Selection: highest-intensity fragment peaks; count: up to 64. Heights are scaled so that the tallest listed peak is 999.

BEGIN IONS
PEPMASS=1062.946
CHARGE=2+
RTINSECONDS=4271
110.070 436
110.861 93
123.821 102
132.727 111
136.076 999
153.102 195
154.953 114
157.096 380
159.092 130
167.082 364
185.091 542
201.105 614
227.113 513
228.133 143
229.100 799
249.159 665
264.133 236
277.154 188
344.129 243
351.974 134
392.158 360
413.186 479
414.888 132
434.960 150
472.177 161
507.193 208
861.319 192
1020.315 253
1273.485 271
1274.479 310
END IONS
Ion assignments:
| m/z | ion |
|---|---|
| 227.113 | y2 |
| 413.186 | y3 |
| 1273.485 | y10 |
| 277.154 | b2 |
| 249.159 | a2 |
| 344.129 | int(PMD) |
| 507.193 | int(YPMD) |
| 110.070 | H immonium |
| 136.076 | Y immonium |
| 159.092 | W immonium |
| 1274.479 | y10 13C |
Candidate: YLPSPMYPMDQEMEWHA (90%)
Chemical formula: C96H133N21O28S3
Calculated mass: 2123.8791 Da
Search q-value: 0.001
Measured neutral mass: 2123.877 Da
Order not shown by the fragments: Y1-L2, P3-Y7, P8-E14, H16-A17

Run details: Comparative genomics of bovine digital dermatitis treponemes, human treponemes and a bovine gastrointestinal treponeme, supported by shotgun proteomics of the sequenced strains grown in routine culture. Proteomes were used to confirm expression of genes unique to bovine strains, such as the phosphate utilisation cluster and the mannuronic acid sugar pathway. Sample details: material: cell pellet. Enzyme: trypsin. The spectra were recorded on Q Exactive.